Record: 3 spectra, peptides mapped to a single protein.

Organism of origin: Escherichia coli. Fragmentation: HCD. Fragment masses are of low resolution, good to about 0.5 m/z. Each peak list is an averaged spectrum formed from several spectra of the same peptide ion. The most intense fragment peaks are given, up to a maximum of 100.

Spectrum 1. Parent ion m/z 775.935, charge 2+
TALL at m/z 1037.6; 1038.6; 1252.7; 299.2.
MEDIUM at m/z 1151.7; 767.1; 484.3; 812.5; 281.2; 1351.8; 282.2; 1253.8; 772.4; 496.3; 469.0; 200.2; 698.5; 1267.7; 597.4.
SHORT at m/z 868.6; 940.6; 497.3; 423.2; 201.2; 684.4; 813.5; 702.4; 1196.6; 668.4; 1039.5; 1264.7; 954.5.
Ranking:
1. QAVTNPQNTL[+6.0201]FAIK, probability 99%
Annotated peaks: [(1037.6, "y9"), (1038.6, "y9 isotope"), (1252.7, "y11"), (299.2, "b3"), (1151.7, "y10"), (767.1, "precursor-H2O++"), (812.5, "y7"), (281.2, "b3-H2O"), (1351.8, "y12"), (1253.8, "y11 isotope"), (496.3, "b5-H2O"), (200.2, "b2"), (698.5, "y6"), (597.4, "y5"), (940.6, "y8"), (813.5, "y7 isotope"), (954.5, "b9")]

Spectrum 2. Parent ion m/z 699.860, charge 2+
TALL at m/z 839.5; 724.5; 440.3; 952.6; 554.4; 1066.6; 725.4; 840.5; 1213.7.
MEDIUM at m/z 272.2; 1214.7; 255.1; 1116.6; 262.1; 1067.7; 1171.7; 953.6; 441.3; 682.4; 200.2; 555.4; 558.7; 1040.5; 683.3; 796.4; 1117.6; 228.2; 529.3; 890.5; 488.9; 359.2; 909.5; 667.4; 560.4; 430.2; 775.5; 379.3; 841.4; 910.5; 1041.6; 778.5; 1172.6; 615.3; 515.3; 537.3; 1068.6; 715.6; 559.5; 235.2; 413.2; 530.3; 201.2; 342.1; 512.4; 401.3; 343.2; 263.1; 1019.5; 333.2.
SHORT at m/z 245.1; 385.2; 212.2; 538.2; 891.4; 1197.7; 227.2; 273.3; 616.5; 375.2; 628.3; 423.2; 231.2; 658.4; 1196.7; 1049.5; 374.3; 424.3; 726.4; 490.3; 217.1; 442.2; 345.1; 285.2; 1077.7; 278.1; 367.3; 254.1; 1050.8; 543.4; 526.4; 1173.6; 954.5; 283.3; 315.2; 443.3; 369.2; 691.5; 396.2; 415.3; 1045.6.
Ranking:
1. GQFNLDGINPAPR, probability 99%
Annotated peaks: [(839.5, "y8"), (724.5, "y7"), (440.3, "y4"), (952.6, "y9"), (554.4, "y5"), (1066.6, "y10"), (725.4, "y7 isotope"), (840.5, "y8 isotope"), (1213.7, "y11"), (272.2, "y2"), (1214.7, "y11 isotope"), (1067.7, "y10 isotope"), (953.6, "y9 isotope"), (441.3, "y4 isotope"), (555.4, "y5 isotope"), (667.4, "y6"), (560.4, "b5"), (430.2, "b4-NH3"), (537.3, "y5-NH3"), (333.2, "b3"), (658.4, "b6-NH3"), (1049.5, "y10-NH3"), (254.1, "y2-H2O"), (543.4, "b5-NH3"), (315.2, "b3-H2O")]

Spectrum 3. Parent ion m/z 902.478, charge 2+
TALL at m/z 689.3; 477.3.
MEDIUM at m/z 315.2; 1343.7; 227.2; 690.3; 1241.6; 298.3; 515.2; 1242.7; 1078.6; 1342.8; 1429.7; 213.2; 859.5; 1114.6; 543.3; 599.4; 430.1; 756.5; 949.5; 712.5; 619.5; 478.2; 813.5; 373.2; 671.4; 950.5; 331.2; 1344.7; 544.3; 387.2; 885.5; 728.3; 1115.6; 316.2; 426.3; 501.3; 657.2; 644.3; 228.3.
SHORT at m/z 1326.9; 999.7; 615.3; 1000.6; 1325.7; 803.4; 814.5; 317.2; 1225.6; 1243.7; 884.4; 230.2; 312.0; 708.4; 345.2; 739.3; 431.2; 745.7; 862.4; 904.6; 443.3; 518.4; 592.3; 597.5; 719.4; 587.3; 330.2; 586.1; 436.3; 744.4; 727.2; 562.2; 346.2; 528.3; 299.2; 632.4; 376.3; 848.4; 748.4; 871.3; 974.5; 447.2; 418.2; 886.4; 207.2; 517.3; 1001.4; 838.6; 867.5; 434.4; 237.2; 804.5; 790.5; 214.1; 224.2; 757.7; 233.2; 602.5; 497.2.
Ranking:
1. IIAYTQDGETLVGQPAK, probability 99%
Annotated peaks: [(315.2, "y3"), (1343.7, "y13"), (227.2, "b2"), (298.3, "b3"), (1242.7, "y12"), (1114.6, "y11"), (599.4, "y6"), (712.5, "y7"), (813.5, "y8"), (1115.6, "y11 isotope"), (426.3, "y4-NH3"), (999.7, "y10"), (1325.7, "y13-H2O"), (1225.6, "y12-NH3"), (1243.7, "y12 isotope"), (862.4, "b8"), (562.2, "b5"), (974.5, "b9-NH3")]

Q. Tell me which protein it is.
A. Chaperone protein DnaK (dnaK, P0A6Y8).

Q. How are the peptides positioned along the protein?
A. IIAYTQDGETLVGQPAK (39-55), QAVTNPQNTLFAIK (57-70), GQFNLDGINPAPR (455-467).

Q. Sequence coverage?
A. 7% (44 of 638 residues).